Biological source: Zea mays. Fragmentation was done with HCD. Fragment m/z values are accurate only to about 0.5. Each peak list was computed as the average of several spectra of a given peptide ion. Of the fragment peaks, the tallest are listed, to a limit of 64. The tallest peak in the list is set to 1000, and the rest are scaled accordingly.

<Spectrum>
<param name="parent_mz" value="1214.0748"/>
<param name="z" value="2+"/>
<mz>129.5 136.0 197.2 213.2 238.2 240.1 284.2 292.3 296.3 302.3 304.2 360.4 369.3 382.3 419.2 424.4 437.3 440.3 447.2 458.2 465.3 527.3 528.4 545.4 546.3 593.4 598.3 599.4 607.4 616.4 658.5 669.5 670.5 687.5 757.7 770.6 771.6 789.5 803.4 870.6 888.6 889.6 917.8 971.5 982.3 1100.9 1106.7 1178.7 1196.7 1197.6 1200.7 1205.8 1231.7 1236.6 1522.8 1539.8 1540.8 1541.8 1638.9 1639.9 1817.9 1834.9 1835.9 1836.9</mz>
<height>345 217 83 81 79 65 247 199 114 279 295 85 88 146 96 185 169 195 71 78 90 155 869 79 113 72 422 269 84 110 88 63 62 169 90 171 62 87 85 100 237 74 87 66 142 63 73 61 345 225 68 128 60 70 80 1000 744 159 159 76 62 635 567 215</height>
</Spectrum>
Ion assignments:
imm Y: 136.0
b2-H2O: 213.2
b3-H2O: 284.2
b3: 302.3
y2: 304.2
y3: 419.2
a4: 437.3
b4-H2O: 447.2
b4: 465.3
b5: 593.4
y5: 607.4
y6 or y13^2: 770.6
b7: 789.5
b8-H2O: 870.6
b8: 888.6
b8+i: 889.6
y8: 971.5
y17^2: 982.3
y10: 1200.7
y13-NH3: 1522.8
y13: 1539.8
y13+i: 1540.8
y14: 1638.9
y16-NH3: 1817.9
y16: 1834.9
y16+i: 1835.9
ID: ETAYKPVVPQNTQSNYSTDER 99%
Formula: C103H159N29O39; Calculated monoisotopic mass: 2426.1350 Da; Explained intensity: 50%; Order not shown by the fragments: E1-A3, P6-V7, P9-N11, T12-Q13, S14-Y16, S17-T18, E20-R21